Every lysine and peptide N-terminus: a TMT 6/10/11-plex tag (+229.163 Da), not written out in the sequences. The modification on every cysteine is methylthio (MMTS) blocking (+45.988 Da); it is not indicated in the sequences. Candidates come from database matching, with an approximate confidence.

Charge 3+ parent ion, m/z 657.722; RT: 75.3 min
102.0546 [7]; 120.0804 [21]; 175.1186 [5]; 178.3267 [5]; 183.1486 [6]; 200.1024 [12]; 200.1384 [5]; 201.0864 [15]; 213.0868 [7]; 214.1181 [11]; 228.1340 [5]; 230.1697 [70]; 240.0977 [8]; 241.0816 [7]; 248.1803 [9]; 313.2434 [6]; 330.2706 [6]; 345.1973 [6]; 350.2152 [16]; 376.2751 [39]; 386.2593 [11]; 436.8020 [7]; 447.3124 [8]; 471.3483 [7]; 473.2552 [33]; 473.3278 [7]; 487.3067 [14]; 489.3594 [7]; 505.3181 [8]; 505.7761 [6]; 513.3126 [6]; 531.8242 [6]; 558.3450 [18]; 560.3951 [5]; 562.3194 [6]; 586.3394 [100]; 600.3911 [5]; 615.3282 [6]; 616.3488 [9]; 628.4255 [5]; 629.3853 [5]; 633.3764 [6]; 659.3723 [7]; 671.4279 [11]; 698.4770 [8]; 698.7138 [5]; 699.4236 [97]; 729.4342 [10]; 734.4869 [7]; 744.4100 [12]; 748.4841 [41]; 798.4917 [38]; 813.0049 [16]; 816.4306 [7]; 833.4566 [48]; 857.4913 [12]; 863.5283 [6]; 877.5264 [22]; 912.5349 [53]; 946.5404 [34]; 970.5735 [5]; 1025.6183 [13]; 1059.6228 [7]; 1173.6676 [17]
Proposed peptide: DQLIVNLLKEEQA 99%
Chemical formula: C82[13C]8H153N19[15N]2O27 | Calculated monoisotopic mass: 1970.1454 Da | Cleavages seen: 11 of 12 | Termini: one end was not made by the enzyme | Residues whose order the peaks leave open: Q12-A13
Interpreted peaks:
102.0546 [7] E immonium; 120.0804 [21] unknown; 175.1186 [5] unknown; 178.3267 [5] unknown; 183.1486 [6] unknown; 200.1024 [12] y(2)-H2O; 200.1384 [5] int(NL-CO); 201.0864 [15] y(2)-NH3; 213.0868 [7] unknown; 214.1181 [11] int(VN); 228.1340 [5] int(NL); 230.1697 [70] tag ion; 240.0977 [8] unknown; 241.0816 [7] unknown; 248.1803 [9] unknown; 313.2434 [6] unknown; 330.2706 [6] unknown; 345.1973 [6] b(1); 350.2152 [16] unknown; 376.2751 [39] unknown; 386.2593 [11] unknown; 436.8020 [7] unknown; 447.3124 [8] unknown; 471.3483 [7] int(LK); 473.2552 [33] b(2); 473.3278 [7] unknown; 487.3067 [14] int(KE); 489.3594 [7] unknown; 505.3181 [8] unknown; 505.7761 [6] unknown; 513.3126 [6] unknown; 531.8242 [6] unknown; 558.3450 [18] a(3); 560.3951 [5] unknown; 562.3194 [6] unknown; 586.3394 [100] b(3); 600.3911 [5] int(LKE); 615.3282 [6] unknown; 616.3488 [9] int(KEE); 628.4255 [5] unknown; 629.3853 [5] unknown; 633.3764 [6] unknown; 659.3723 [7] unknown; 671.4279 [11] a(4); 698.4770 [8] int(NLLK); 698.7138 [5] unknown; 699.4236 [97] b(4); 729.4342 [10] int(LKEE); 734.4869 [7] unknown; 744.4100 [12] int(KEEQ); 748.4841 [41] b(9) 2+; 798.4917 [38] b(5); 813.0049 [16] b(10) 2+; 816.4306 [7] y(5)-NH3; 833.4566 [48] y(5); 857.4913 [12] unknown; 863.5283 [6] unknown; 877.5264 [22] b(11) 2+; 912.5349 [53] b(6); 946.5404 [34] y(6); 970.5735 [5] unknown; 1025.6183 [13] b(7); 1059.6228 [7] y(7); 1173.6676 [17] y(8)

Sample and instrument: This sample is of Mus musculus origin. Conditions of this sample: strain: C57BL/6J; material: quadriceps muscle; extract: TiO2 phosphopeptide enrichment (acetyl-lysine flow-through); sex: female; mixed groups: young, aged, aged + Corylin, pooled reference. The digesting enzyme was trypsin. Mass spectrometer: Orbitrap Fusion Lumos.